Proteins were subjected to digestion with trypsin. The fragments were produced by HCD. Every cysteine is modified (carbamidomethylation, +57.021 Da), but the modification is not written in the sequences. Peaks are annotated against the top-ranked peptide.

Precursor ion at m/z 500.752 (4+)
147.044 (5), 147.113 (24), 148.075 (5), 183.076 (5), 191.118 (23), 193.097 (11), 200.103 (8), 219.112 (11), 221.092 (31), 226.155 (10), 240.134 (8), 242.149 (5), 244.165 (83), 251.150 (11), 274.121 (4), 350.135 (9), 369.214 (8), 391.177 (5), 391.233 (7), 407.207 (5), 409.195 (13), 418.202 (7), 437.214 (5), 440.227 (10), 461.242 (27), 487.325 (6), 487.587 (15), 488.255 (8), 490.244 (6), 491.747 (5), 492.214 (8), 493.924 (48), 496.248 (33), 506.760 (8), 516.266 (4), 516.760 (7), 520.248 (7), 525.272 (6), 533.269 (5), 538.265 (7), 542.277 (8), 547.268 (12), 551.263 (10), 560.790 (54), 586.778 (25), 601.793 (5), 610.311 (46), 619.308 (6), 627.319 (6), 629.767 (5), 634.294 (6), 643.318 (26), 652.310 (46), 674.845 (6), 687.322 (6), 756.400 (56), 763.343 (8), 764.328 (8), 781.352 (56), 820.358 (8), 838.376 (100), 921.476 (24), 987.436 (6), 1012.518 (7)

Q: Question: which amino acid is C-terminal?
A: K = lysine.

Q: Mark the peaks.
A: 147.113 = y1, 219.112 = b4++, 251.150 = b2, 391.177 = b7++, 437.214 = b4, 461.242 = y8++, 496.248 = prec-H2O++++, 516.266 = y9-H2O++, 516.760 = y9-NH3++, 520.248 = b5-H2O, 525.272 = y9++, 538.265 = b5, 560.790 = y10++, 634.294 = b6-H2O, 652.310 = b6, 674.845 = y12++, 763.343 = b7-H2O, 764.328 = b7-NH3, 781.352 = b7, 921.476 = y8

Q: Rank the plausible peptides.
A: HLEGTNEVAQPSREFASK
Confidence: 0.99
Next best: none

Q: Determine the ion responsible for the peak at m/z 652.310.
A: The ion at m/z 652.310 is b6, corresponding to the first 6 residues (HLEGTN), charge 1+.